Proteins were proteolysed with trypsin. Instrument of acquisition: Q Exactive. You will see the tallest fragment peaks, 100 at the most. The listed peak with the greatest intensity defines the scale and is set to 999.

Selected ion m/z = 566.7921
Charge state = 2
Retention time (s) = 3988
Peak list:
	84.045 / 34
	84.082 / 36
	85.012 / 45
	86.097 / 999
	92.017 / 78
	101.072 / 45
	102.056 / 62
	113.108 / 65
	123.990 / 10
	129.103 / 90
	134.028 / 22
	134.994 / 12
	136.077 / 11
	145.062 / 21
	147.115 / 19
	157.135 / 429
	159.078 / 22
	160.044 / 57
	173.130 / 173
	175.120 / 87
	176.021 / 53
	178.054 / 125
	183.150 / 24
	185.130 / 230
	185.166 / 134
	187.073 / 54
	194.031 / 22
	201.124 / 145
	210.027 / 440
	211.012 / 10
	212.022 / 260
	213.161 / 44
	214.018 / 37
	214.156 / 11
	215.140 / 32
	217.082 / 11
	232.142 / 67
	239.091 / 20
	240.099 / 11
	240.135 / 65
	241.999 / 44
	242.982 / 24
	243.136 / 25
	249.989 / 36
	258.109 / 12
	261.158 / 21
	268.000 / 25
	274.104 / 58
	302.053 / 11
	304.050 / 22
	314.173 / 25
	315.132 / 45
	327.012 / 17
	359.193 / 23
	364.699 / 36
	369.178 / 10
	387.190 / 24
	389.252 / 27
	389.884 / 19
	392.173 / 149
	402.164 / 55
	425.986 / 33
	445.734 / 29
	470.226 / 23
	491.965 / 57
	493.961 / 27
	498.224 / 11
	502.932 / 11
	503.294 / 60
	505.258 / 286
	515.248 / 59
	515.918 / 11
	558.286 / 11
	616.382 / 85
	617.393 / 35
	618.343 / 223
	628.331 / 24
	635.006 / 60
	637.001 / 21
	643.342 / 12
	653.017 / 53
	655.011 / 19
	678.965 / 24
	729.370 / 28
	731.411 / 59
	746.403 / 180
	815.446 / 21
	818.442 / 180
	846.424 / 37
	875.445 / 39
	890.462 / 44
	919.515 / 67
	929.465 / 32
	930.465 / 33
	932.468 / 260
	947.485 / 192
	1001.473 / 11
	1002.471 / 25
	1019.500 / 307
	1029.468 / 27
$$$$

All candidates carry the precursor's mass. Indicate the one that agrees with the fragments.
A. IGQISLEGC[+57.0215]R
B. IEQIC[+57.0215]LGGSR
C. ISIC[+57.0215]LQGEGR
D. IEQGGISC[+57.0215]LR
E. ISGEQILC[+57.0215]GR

ISGEQILC[+57.0215]GR, choice E. Match counts for b and y ions: 3 for A, 5 for B, 5 for C, 5 for D and 13 for E.

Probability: 99%
Interpreted peaks: 84.045 is imm(E-H2O) | 86.097 is imm(L/I) | 101.072 is imm(Q) | 102.056 is imm(E) | 145.062 is internal SG | 159.078 is internal GE-CO | 173.130 is a2 | 175.120 is y1 | 187.073 is internal GE | 201.124 is b2 | 232.142 is y2 | 240.099 is internal EQ-H2O | 240.135 is b3-H2O | 258.109 is internal EQ | 274.104 is internal SGE | 315.132 is internal GEQ | 359.193 is a4 | 369.178 is b4-H2O | 387.190 is b4 | 392.173 is y3 | 402.164 is internal SGEQ | 498.224 is b5-NH3 | 505.258 is y4 | 515.248 is b5 | 558.286 is precursor-NH3^2 | 618.343 is y5 | 628.331 is b6 | 729.370 is y6-NH3 | 746.403 is y6 | 875.445 is y7 | 932.468 is y8 | 1002.471 is y9-NH3 | 1019.500 is y9
Likely co-fragmented peptide: ALESDLNTIR (2+, m/z 566.30): 185.130 is b2 | 314.173 is b3 | 389.252 is y3 | 503.294 is y4 | 616.382 is y5 | 731.411 is y6 | 818.442 is y7 | 947.485 is y8